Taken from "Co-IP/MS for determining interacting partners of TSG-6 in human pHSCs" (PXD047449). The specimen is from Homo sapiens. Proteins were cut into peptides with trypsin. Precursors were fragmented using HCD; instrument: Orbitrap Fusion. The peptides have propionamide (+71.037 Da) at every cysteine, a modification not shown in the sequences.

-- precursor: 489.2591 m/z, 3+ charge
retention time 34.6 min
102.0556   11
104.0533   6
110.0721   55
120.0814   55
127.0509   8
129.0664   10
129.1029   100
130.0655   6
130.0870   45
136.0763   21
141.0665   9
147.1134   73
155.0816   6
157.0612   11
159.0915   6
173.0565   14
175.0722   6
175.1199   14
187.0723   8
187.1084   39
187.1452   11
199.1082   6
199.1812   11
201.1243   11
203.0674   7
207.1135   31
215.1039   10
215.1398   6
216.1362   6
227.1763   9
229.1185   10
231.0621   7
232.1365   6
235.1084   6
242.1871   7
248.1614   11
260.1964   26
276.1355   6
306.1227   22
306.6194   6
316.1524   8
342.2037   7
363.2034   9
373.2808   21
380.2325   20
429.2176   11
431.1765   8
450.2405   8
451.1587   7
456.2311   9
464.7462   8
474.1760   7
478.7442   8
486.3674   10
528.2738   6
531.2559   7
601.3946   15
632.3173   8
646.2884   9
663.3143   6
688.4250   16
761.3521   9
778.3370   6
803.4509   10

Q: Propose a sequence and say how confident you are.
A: KSFQGDDSDLLLK (firm)

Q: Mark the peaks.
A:
129.10 y1-H2O+
147.11 y1+
120.08 Imm-F
130.09 y1-NH3+
260.20 y2+
373.28 y3+
688.43 y6+
601.39 y5+
187.15 y3++
486.37 y4+
803.45 y7+
646.29 b6-NH3+
363.20 b3+
316.15 internal-SDL
431.18 internal-DSDL
242.19 y2-H2O+
342.20 internal-DLL
531.26 b5-NH3+
216.14 b2+
663.31 b6+
199.11 b2-NH3+
778.34 b7+

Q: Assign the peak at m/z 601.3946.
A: At m/z 601.3946 the ion is y5+, which denotes the last 5 residues (DLLLK), charge 1+.

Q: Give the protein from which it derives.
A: LIM and calponin homology domains-containing protein 1 (LIMCH1, Q9UPQ0), residues 874 to 886.

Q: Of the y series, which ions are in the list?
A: y1, y2, y3, y4, y5, y6 and y7.